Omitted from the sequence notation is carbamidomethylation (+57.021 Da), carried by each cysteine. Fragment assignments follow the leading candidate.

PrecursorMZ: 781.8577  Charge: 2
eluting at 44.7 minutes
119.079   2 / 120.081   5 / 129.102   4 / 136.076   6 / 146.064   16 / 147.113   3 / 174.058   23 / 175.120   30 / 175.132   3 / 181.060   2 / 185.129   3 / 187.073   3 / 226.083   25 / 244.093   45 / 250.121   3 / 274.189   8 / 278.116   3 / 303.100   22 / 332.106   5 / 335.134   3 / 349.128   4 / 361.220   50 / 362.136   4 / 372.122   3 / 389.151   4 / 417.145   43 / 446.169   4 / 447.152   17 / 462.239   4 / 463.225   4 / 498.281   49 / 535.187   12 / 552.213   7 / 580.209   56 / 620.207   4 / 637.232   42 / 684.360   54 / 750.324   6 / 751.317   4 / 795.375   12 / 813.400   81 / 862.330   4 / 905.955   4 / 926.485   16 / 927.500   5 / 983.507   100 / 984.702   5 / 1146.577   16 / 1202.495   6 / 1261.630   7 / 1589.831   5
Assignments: immonium Y = 136.076, a1 = 146.064, b1 = 174.058, y1 = 175.120, internal-EN-H2O = 226.083, internal-EN = 244.093, internal-NY-CO = 250.121, y2 = 274.189, internal-NY = 278.116, b2 = 303.100, internal-NYG = 335.134, y3 = 361.220, a3 = 389.151, b3 = 417.145, y4 = 498.281, a4 = 552.213, b4 = 580.209, b5-NH3 = 620.207, b5 = 637.232, y5 = 684.360, b6 = 750.324, y6 = 813.400, b7-NH3 = 862.330, y7 = 926.485, y8 = 983.507, y9 = 1146.577, b9 = 1202.495
Potential peptides:
- (ac)-MENYGIEWHSVR [0.99]
Modified residues: acetylation on the N-terminus; Molecular formula: C69H99N19O21S; Calculated mass: 1561.6984 Da; Error: +1.6 ppm; Bond coverage: 11 of 11; Protein's organism: Homo sapiens; Neutral mass: 1561.701 Da; Stretches of unproven order: none

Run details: This one is from Homo sapiens. The method of fragmentation was HCD.